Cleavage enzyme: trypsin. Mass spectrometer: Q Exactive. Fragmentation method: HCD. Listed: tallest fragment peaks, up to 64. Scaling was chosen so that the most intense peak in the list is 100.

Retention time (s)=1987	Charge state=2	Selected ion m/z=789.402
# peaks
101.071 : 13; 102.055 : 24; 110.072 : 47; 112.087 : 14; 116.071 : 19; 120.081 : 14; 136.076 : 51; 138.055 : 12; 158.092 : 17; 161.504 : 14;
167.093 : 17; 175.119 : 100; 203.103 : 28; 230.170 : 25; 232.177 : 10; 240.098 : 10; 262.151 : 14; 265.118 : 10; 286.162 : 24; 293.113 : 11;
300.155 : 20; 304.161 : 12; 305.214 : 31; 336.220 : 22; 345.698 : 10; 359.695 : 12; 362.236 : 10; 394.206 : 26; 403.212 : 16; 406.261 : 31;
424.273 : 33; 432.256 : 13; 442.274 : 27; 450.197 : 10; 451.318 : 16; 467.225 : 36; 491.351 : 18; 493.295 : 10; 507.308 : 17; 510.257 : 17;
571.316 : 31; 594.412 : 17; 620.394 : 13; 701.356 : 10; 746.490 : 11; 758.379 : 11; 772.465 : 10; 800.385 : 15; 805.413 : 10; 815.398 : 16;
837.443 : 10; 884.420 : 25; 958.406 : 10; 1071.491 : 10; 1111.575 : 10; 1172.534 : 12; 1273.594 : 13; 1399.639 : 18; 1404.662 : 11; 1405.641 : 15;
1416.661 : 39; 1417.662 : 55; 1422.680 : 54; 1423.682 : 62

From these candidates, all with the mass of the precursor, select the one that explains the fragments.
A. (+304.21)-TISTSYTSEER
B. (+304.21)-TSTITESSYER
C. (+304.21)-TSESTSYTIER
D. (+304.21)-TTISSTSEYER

Final answer: D, (+304.21)-TTISSTSEYER. Matched b and y ion counts: 4 for A, 7 for B, 5 for C and 10 for D.

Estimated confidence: 99%
Assigned peaks: 175.119 = y1 +R | 304.161 = y2 +E | 467.225 = y3 +Y | 958.406 = y8 | 1071.491 = y9 +I | 1172.534 = y10 +T | 406.261 = b1 +(+304.21)-T | 507.308 = b2 +T | 620.394 = b3 +I | 1111.575 = b8 | 158.092 = y1-NH3 | 450.197 = y3-NH3 | 102.055 = imm(E) | 112.087 = imm(R-NH3) | 136.076 = imm(Y) | 305.214 = intact tag